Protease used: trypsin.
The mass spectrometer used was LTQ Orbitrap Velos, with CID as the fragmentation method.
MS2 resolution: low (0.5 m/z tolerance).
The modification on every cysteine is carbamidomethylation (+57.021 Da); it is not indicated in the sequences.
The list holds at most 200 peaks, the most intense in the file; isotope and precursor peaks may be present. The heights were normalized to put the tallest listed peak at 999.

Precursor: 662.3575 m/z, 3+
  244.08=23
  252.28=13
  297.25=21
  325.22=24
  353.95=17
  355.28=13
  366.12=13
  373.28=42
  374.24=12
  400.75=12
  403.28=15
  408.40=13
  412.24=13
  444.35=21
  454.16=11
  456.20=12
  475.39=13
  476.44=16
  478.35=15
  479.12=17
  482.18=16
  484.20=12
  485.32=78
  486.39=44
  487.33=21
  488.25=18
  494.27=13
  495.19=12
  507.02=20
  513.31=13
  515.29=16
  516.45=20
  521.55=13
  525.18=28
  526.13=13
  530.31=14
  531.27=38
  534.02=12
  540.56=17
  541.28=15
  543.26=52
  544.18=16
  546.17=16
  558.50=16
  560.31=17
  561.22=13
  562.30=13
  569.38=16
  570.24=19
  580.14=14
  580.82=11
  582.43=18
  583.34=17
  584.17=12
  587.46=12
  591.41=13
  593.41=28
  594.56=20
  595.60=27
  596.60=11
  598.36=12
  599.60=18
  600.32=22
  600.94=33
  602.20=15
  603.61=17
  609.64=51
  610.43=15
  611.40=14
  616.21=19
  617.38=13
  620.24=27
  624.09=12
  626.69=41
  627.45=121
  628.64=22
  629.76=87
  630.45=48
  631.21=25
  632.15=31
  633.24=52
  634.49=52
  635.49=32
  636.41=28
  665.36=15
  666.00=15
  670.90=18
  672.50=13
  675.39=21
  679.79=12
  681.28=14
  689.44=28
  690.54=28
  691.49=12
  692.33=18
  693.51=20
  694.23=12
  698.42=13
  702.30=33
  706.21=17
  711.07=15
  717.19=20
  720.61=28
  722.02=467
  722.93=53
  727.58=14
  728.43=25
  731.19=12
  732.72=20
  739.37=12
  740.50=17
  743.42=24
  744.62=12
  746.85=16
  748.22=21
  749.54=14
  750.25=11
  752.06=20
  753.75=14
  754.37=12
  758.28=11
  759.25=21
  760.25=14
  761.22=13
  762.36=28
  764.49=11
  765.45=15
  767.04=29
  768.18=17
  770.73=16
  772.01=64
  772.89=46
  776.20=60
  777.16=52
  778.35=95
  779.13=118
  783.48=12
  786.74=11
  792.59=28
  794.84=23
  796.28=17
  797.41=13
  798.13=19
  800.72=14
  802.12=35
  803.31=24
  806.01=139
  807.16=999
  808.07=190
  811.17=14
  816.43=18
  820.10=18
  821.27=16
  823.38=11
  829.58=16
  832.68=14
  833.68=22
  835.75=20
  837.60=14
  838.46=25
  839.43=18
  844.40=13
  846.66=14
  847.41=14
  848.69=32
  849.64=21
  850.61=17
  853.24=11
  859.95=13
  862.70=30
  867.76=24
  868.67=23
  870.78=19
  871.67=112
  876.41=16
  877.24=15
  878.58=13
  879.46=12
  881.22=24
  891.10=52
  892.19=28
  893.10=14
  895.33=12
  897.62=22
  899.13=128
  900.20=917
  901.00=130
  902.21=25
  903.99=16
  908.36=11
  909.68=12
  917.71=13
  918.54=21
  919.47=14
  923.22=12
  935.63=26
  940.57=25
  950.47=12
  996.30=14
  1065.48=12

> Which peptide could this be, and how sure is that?
DAGEGLLAVQITDQEGK[Label:13C(6)15N(2)]PK[Label:13C(6)15N(2)] - 99%

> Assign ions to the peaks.
b3 244.08
b4 373.28
b4 iso1 374.24
b6 543.26
b6 iso1 544.18
y11++ 629.76
y13++ 722.02
y14++ 778.35
y15++ 807.16
y16++ 871.67
y17++ 900.20
y8 918.54
y8 iso1 919.47